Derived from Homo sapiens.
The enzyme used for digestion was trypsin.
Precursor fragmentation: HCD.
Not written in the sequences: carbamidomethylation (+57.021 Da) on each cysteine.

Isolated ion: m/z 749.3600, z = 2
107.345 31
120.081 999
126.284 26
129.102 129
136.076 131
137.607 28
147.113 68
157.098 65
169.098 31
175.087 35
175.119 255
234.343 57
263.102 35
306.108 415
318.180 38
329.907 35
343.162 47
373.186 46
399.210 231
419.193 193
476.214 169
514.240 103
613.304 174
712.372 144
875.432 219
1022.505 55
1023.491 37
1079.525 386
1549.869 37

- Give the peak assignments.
  175.119 (y1), 399.210 (y3), 514.240 (y4), 613.304 (y5), 712.372 (y6), 875.432 (y7), 1022.505 (y8), 1079.525 (y9), 306.108 (b2), 419.193 (b3), 476.214 (b4), 318.180 (internal-FLG), 120.081 (imm(F)), 136.076 (imm(Y))

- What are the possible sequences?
  1) [Carbamyl]-DFLGFYVVDSHR, 99%

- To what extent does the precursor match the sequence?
  Referenced to the computed m/z of 749.3597, the error is +0.4 ppm.

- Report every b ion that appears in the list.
  b2, b3 and b4.

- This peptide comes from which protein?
  Inter-alpha-trypsin inhibitor heavy chain H3 (ITIH3, Q06033), residues 790 to 801.

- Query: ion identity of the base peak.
  The ion imm(F) accounts for m/z 120.081: the immonium ion of phenylalanine.